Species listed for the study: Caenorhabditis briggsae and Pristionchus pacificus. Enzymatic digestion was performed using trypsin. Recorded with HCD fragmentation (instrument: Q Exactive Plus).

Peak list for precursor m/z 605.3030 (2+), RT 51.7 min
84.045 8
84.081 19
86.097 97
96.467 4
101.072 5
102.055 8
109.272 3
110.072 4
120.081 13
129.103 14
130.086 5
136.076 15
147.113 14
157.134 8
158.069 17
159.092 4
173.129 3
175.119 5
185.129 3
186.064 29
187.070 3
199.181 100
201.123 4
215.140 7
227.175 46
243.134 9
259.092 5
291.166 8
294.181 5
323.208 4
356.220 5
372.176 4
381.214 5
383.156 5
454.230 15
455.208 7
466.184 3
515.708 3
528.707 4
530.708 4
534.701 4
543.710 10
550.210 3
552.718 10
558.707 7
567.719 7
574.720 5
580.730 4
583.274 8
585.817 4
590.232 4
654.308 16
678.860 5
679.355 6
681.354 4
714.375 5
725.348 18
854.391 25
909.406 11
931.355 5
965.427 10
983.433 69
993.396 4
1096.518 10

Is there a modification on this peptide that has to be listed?
The answer is no.

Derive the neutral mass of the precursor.
Applying (m/z − 1.00728) × 2 yields 1208.591 Da.

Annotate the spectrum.
84.045: immonium E-H2O; 84.081: immonium K-NH3; 86.097: immonium L/I; 102.055: immonium E; 129.103: y1-H2O; 130.086: y1-NH3; 136.076: immonium Y; 147.113: y1; 199.181: a2; 215.140: LE-CO internal; 227.175: b2; 243.134: LE internal; 259.092: EE internal; 291.166: y3; 356.220: b3; 372.176: LEE internal; 454.230: y4; 583.274: y5; 654.308: y6; 725.348: y7; 854.391: y8; 965.427: y9-H2O; 983.433: y9; 1096.518: y10

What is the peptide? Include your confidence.
1. LLEEAAEYGSK: 0.99

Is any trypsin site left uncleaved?
No missed sites.

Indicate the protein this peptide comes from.
Npp-15 (WBGene00111316, A0A2A6CZN8, Pristionchus pacificus), residues 589 to 599.

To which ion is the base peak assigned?
What appears at m/z 199.181 is a2, namely the first 2 residues (LL), charge 1+, minus CO.